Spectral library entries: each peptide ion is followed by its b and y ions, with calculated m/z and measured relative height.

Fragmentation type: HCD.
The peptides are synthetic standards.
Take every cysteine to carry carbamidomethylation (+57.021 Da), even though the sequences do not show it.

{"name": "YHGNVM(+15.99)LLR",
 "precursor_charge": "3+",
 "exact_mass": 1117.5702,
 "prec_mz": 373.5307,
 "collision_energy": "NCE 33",
 "masses": [175.1190, 288.2030, 301.1295, 358.1510, 401.2871, 472.1939, 548.3225, 571.2623, 647.3909, 718.2977],
 "heights": [100.0, 53.3, 62.7, 26.4, 81.1, 42.1, 9.8, 38.4, 1.7, 2.0],
 "annotation": ["y1", "y2", "b2", "b3", "y3", "b4", "y4", "b5", "y5", "b6"]}

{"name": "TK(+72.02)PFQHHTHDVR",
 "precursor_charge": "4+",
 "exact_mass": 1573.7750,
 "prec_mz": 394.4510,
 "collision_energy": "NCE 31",
 "masses": [175.1190, 195.1108, 263.6403, 274.1874, 301.1511, 302.1711, 314.1641, 382.6935, 389.2143, 399.2238, 425.2110, 451.2230, 491.9164, 526.2732, 546.2922, 588.7865, 593.7913, 627.3209, 637.3129, 651.3047, 674.3508, 764.3798, 811.4097, 901.4387, 948.4686],
 "heights": [15.6, 3.6, 15.4, 100.0, 2.3, 25.1, 13.6, 5.6, 14.1, 5.1, 74.6, 18.9, 12.7, 20.2, 4.6, 28.5, 1.7, 21.5, 7.3, 2.1, 1.8, 18.2, 1.5, 3.0, 0.7],
 "annotation": ["y1", "y3(2+)", "y4(2+)", "y2", "y7(3+)", "b2", "y5(2+)", "y6(2+)", "y3", "b3", "y10(3+)", "y7(2+)", "y11(3+)", "y4", "b4", "y9(2+)", "b9(2+)", "y5", "y10(2+)", "b10(2+)", "b5", "y6", "b6", "y7", "b7"]}

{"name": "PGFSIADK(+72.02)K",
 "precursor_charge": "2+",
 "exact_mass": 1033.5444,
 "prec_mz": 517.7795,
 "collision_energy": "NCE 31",
 "masses": [147.1128, 155.0815, 267.1501, 302.1499, 347.2289, 462.2558, 469.2531, 533.2930, 573.3031, 646.3770, 688.3301, 733.4091, 880.4775, 888.4462, 937.4989],
 "heights": [100.0, 48.6, 1.8, 20.8, 20.5, 13.3, 2.0, 19.0, 10.7, 3.3, 5.0, 15.1, 5.5, 2.7, 20.8],
 "annotation": ["y1", "b2", "y4(2+)", "b3", "y2", "y3", "y8(2+)", "y4", "b6", "y5", "b7", "y6", "y7", "b8", "y8"]}

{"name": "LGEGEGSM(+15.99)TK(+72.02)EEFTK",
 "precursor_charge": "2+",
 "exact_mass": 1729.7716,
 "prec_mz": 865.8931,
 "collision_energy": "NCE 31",
 "masses": [147.1128, 171.1128, 248.1605, 300.1554, 357.1768, 395.2289, 477.7426, 486.2195, 524.2715, 551.2603, 594.7763, 604.2610, 653.3141, 687.8083, 716.3190, 742.3165, 780.8403, 792.8403, 809.3511, 853.4302, 954.4778, 1101.5133, 1188.5453, 1207.5148, 1245.5668, 1336.5573, 1374.6094, 1431.6309, 1560.6733, 1617.6948],
 "heights": [63.9, 75.7, 65.1, 22.1, 27.4, 95.8, 3.9, 26.7, 47.0, 12.2, 6.0, 1.6, 76.7, 7.3, 15.6, 3.0, 14.4, 1.9, 15.5, 30.9, 78.9, 24.0, 10.2, 11.4, 100.0, 6.5, 23.1, 23.1, 0.7, 0.8],
 "annotation": ["y1", "b2", "y2", "b3", "b4", "y3", "y7(2+)", "b5", "y4", "y8(2+)", "y9(2+)", "b11(2+)", "y5", "y11(2+)", "y12(2+)", "b13(2+)", "y13(2+)", "b14(2+)", "y14(2+)", "y6", "y7", "y8", "y9", "b11", "y10", "b12", "y11", "y12", "y13", "y14"]}

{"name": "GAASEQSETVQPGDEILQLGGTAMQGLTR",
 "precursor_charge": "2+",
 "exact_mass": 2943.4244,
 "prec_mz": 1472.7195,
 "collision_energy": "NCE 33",
 "masses": [175.1190, 200.1030, 276.1666, 287.1350, 416.1776, 446.2722, 544.2361, 574.3307, 631.2682, 705.3712, 760.3108, 776.4083, 861.3585, 877.4560, 934.4775, 960.4269, 991.4990, 1088.4855, 1104.5830, 1232.6416, 1345.7256, 1458.8097, 1587.8523, 1702.8793, 1759.9008, 1856.9535, 1985.0121],
 "heights": [33.3, 4.9, 14.9, 13.0, 19.4, 23.6, 17.0, 12.7, 11.4, 15.7, 9.8, 22.9, 9.0, 11.8, 26.9, 10.1, 91.4, 11.1, 54.8, 46.0, 47.6, 10.0, 20.4, 8.2, 15.4, 100.0, 14.0],
 "annotation": ["y1", "b3", "y2", "b4", "b5", "y4", "b6", "y5", "b7", "y6", "b8", "y7", "b9", "y8", "y9", "b10", "y10", "b11", "y11", "y12", "y13", "y14", "y15", "y16", "y17", "y18", "y19"]}

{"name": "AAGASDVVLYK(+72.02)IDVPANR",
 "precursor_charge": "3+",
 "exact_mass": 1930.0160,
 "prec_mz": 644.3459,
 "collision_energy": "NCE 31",
 "masses": [136.0737, 143.0815, 175.1190, 200.1030, 271.1401, 289.1619, 336.1772, 360.1990, 457.2518, 556.3202, 572.2675, 574.3033, 574.3090, 630.8453, 630.8510, 671.3359, 671.3471, 784.4199, 784.4312, 787.4329, 866.4674, 947.4833, 984.5472, 1147.5994, 1147.6106, 1260.6835, 1260.6947, 1359.7631],
 "heights": [64.1, 25.5, 76.1, 15.6, 9.9, 13.3, 8.6, 7.1, 100.0, 71.3, 25.4, 14.1, 14.1, 0.5, 0.5, 73.4, 73.4, 85.3, 85.3, 14.1, 2.3, 17.2, 22.3, 6.9, 6.9, 2.7, 2.7, 0.6],
 "annotation": ["imm Y", "b2", "y1", "b3", "b4", "y2", "y6(2+)", "y3", "y4", "y5", "b7", "b11(2+)", "y9(2+)", "b12(2+)", "y10(2+)", "b8", "y6", "b9", "y7", "y13(2+)", "y15(2+)", "b10", "y8", "b11", "y9", "b12", "y10", "y11"]}

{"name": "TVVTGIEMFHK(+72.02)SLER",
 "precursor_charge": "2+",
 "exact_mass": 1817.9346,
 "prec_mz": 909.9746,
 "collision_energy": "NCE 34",
 "masses": [175.1190, 201.1234, 300.1918, 304.1616, 401.2395, 417.2456, 458.2609, 494.7642, 504.2776, 560.2844, 571.3450, 624.8057, 681.3477, 700.3876, 704.3937, 709.8585, 760.3823, 809.9165, 841.4526, 859.4507, 988.5211, 1115.5554, 1119.5615, 1248.6041, 1315.6715, 1361.6882, 1402.7035, 1418.7097, 1519.7573, 1618.8258],
 "heights": [31.4, 100.0, 17.9, 4.7, 5.8, 5.5, 10.2, 2.8, 24.5, 5.7, 3.2, 8.5, 4.8, 2.6, 29.4, 18.7, 27.2, 21.7, 45.5, 1.4, 45.9, 6.3, 52.7, 89.3, 2.7, 21.2, 2.7, 68.8, 77.2, 27.0],
 "annotation": ["y1", "b2", "b3", "y2", "b4", "y3", "b5", "y7(2+)", "y4", "y8(2+)", "b6", "y9(2+)", "y10(2+)", "b7", "y5", "y11(2+)", "y12(2+)", "y13(2+)", "y6", "y14(2+)", "y7", "b10", "y8", "y9", "b11", "y10", "b12", "y11", "y12", "y13"]}

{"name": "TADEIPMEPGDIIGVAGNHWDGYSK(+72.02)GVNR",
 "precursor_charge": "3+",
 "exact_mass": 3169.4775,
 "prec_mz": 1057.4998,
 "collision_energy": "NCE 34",
 "masses": [173.0921, 175.1190, 288.1190, 289.1619, 417.1616, 445.2518, 530.2457, 645.3679, 732.3999, 894.9243, 951.4663, 952.4847, 1008.0083, 1067.5116, 1142.5588, 1207.0802, 1253.5909, 1321.1268, 1390.6498, 1504.6927, 1561.7142, 1632.7513, 1788.8412],
 "heights": [35.8, 51.0, 90.9, 9.0, 97.8, 19.8, 11.2, 10.2, 14.8, 15.6, 26.8, 89.0, 12.0, 38.2, 100.0, 15.1, 50.9, 67.1, 22.6, 15.6, 25.1, 31.9, 31.8],
 "annotation": ["b2", "y1", "b3", "y2", "b4", "y4", "b5", "y5", "y6", "y16(2+)", "y17(2+)", "y8", "y18(2+)", "y9", "y21(2+)", "y22(2+)", "y10", "y24(2+)", "y11", "y12", "y13", "y14", "y16"]}

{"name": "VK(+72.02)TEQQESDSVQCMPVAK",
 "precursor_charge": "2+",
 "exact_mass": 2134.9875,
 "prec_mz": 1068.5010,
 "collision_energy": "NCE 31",
 "masses": [147.1128, 218.1499, 300.1918, 317.2183, 401.2395, 414.2711, 530.2820, 545.3116, 716.3336, 739.8344, 833.4008, 915.4418, 918.9088, 1117.5007, 1303.6012],
 "heights": [22.7, 27.5, 64.7, 8.8, 35.4, 100.0, 37.7, 43.6, 3.9, 15.9, 35.6, 6.1, 10.5, 13.7, 6.7],
 "annotation": ["y1", "y2", "b2", "y3", "b3", "y4", "b4", "y5", "b12(2+)", "y13(2+)", "y7", "b7", "y16(2+)", "b9", "b11"]}

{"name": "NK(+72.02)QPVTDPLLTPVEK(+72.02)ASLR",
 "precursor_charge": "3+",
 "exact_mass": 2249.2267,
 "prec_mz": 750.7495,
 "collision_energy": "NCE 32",
 "masses": [175.1190, 288.2030, 315.1663, 370.7005, 375.2350, 428.2140, 443.2249, 446.2722, 476.7404, 486.2797, 533.2824, 536.8035, 639.3461, 640.3483, 646.3882, 740.3937, 775.4308, 855.4207, 874.4993, 971.5520, 1038.5648, 1065.5575, 1072.5997, 1185.6837, 1279.6892, 1298.7678],
 "heights": [50.3, 3.8, 41.6, 2.1, 3.7, 5.7, 33.0, 4.8, 24.8, 46.0, 1.4, 7.4, 10.7, 0.6, 9.3, 7.6, 25.4, 20.8, 12.2, 100.0, 7.7, 9.6, 30.3, 4.2, 1.2, 3.0],
 "annotation": ["y1", "y2", "b2", "b6(2+)", "y3", "b7(2+)", "b3", "y4", "b8(2+)", "y8(2+)", "b9(2+)", "y9(2+)", "b5", "b11(2+)", "y5", "b6", "y6", "b7", "y7", "y8", "b18(2+)", "b9", "y9", "y10", "b11", "y11"]}

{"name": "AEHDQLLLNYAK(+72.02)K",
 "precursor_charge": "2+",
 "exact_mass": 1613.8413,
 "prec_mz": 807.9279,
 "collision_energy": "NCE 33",
 "masses": [147.1128, 201.0870, 338.1459, 347.2289, 404.2034, 418.2660, 453.1729, 460.7455, 517.7669, 581.2314, 581.3293, 599.2986, 694.3155, 695.3723, 707.8881, 807.3995, 920.4836, 921.5404, 1034.5265, 1034.6245, 1162.6830, 1197.5898, 1268.6270, 1277.7100, 1414.7689, 1468.7430],
 "heights": [28.5, 3.9, 47.0, 100.0, 3.8, 44.7, 39.9, 2.5, 2.1, 44.9, 32.1, 5.7, 64.5, 38.2, 53.6, 52.8, 31.9, 42.6, 25.7, 25.6, 16.4, 19.5, 23.7, 42.0, 4.9, 2.8],
 "annotation": ["y1", "b2", "b3", "y2", "b7(2+)", "y3", "b4", "b8(2+)", "b9(2+)", "b5", "y4", "b10(2+)", "b6", "y5", "y11(2+)", "b7", "b8", "y7", "b9", "y8", "y9", "b10", "b11", "y10", "y11", "b12"]}

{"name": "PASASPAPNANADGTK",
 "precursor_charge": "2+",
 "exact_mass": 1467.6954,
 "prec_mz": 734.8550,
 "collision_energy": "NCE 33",
 "masses": [169.0972, 256.1292, 305.1819, 327.1663, 414.1983, 420.2089, 528.2595, 605.2889, 676.3260, 887.4218, 958.4589, 1055.5116, 1142.5437, 1300.6128],
 "heights": [47.9, 46.8, 9.8, 16.5, 25.6, 7.8, 12.9, 10.0, 12.2, 73.7, 12.6, 100.0, 31.8, 13.2],
 "annotation": ["b2", "b3", "y3", "b4", "b5", "y4", "y11(2+)", "y6", "y7", "y9", "y10", "y11", "y12", "y14"]}

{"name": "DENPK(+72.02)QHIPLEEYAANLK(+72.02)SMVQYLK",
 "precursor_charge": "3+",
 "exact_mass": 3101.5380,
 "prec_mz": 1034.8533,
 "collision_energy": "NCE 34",
 "masses": [147.1128, 245.0768, 260.1969, 359.1198, 423.2602, 551.3188, 650.3872, 781.4277, 833.3914, 868.4597, 868.9099, 921.4061, 1034.4901, 1035.0348, 1068.5758, 1181.6599, 1295.7028, 1366.7399, 1373.6696, 1502.7122],
 "heights": [11.8, 7.7, 6.7, 7.2, 11.2, 6.5, 5.0, 6.7, 3.1, 17.4, 4.4, 14.1, 100.0, 4.6, 19.2, 6.6, 5.9, 7.9, 4.3, 3.6],
 "annotation": ["y1", "b2", "y2", "b3", "y3", "y4", "y5", "y6", "b13(2+)", "y7", "b14(2+)", "b7", "b8", "y17(2+)", "y8", "y9", "y10", "y11", "b11", "b12"]}